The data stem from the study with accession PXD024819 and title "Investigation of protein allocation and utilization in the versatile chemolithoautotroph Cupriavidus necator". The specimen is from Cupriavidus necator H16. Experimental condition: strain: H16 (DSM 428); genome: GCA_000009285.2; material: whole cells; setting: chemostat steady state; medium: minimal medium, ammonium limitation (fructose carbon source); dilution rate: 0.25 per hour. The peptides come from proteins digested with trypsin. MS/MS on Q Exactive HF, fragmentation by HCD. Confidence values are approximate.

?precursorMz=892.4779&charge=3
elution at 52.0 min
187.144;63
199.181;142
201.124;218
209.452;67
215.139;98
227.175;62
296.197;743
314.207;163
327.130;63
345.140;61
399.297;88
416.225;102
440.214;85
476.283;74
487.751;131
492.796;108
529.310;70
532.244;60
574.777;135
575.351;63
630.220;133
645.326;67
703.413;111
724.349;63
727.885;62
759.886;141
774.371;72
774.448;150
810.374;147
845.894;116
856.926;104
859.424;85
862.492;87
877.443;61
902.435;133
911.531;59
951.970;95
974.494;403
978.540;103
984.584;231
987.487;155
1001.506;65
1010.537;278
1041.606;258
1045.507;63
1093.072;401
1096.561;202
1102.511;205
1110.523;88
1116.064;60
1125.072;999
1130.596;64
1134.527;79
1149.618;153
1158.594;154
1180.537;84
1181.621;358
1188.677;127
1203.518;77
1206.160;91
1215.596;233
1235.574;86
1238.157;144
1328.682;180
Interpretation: VTLIGGDVRPSSM(ox)GTFGPLAQVTLSR (99%)
Elemental formula: C116H195N33O37S; Bond coverage: 13 of 25; Source protein: DeoR/GlpR transcriptional regulator (H16_B0320, Q0K4F4); Position in protein: 141-166; Protein's organism: Cupriavidus necator; Neutral mass: 2674.412 Da; Residues the ladder does not order: V1-T2, G6-D7, V8-R9, P10-T15, P18-L19, T23-R26
Peak identities:
187.144;63 [int(TL-CO)]
199.181;142 [int(LI-CO)]
201.124;218 [b2]
209.452;67 [?]
215.139;98 [int(TL)]
227.175;62 [int(LI)]
296.197;743 [b3-H2O]
314.207;163 [b3]
327.130;63 [?]
345.140;61 [?]
399.297;88 [?]
416.225;102 [?]
440.214;85 [?]
476.283;74 [y4]
487.751;131 [?]
492.796;108 [y9(2+)]
529.310;70 [?]
532.244;60 [?]
574.777;135 [?]
575.351;63 [y5]
630.220;133 [?]
645.326;67 [?]
703.413;111 [y6]
724.349;63 [?]
727.885;62 [?]
759.886;141 [?]
774.371;72 [?]
774.448;150 [y7]
810.374;147 [?]
845.894;116 [?]
856.926;104 [?]
859.424;85 [?]
862.492;87 [?]
877.443;61 [?]
902.435;133 [?]
911.531;59 [b9]
951.970;95 [?]
974.494;403 [?]
978.540;103 [y19-CH4SO(2+)]
984.584;231 [y9]
987.487;155 [?]
1001.506;65 [?]
1010.537;278 [y19(2+)]
1041.606;258 [y10]
1045.507;63 [?]
1093.072;401 [y22-CH4SO(2+)]
1096.561;202 [y21(2+)]
1102.511;205 [?]
1110.523;88 [?]
1116.064;60 [y22-H2O(2+)]
1125.072;999 [y22(2+)]
1130.596;64 [?]
1134.527;79 [?]
1149.618;153 [y23-CH4SO(2+)]
1158.594;154 [?]
1180.537;84 [?]
1181.621;358 [y23(2+)]
1188.677;127 [y11]
1203.518;77 [?]
1206.160;91 [y24-CH4SO(2+)]
1215.596;233 [?]
1235.574;86 [?]
1238.157;144 [y24(2+)]
1328.682;180 [?]